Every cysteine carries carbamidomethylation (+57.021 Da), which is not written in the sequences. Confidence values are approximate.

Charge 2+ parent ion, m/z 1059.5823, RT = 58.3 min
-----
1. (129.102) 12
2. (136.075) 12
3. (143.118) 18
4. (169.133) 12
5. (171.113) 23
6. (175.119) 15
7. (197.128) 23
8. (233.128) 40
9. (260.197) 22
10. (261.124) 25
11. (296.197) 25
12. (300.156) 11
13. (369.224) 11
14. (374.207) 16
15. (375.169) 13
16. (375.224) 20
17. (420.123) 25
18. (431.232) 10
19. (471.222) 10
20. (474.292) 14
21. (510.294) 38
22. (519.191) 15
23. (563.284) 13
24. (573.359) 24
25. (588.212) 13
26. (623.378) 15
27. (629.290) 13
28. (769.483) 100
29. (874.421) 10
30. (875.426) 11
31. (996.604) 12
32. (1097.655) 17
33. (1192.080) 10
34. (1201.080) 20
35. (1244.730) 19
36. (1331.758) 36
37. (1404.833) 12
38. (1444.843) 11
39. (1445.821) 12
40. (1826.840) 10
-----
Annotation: y7 at 769.48, int. PY-CO at 233.13, int. PVVVD at 510.29, y12 at 1331.76, int. PVV at 296.20, int. PY at 261.12, y5 at 573.36, b2 at 171.11, int. PV at 197.13, y2 at 260.20, y3 at 375.22, y11 at 1244.73, a2 at 143.12, y10 at 1097.66, int. PYL at 374.21, int. PVVVDL at 623.38, y4 at 474.29, int. NPY at 375.17, y9 at 996.60, int. PV-CO at 169.13, imm. Y at 136.08, y1-H2O at 129.10, b3 at 300.16, y13 at 1444.84
Possible peptides: {"GLENPYLSFTNIPVVVDLK": 0.99}
Molecular formula: C99H156N22O29; Calculated mass: 2117.1409 Da; Precursor mass error: +4.3 ppm

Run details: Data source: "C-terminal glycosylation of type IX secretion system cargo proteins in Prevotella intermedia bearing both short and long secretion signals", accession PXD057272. The specimen is from Prevotella intermedia ATCC 25611 = DSM 20706. Recorded for this sample: strain: ATCC 25611; medium: brain-heart infusion and tryptic soy broth with hemin, vitamin K and cysteine; time: 24 h growth. Proteins were proteolysed with trypsin. Analysis was carried out on Orbitrap Fusion Lumos.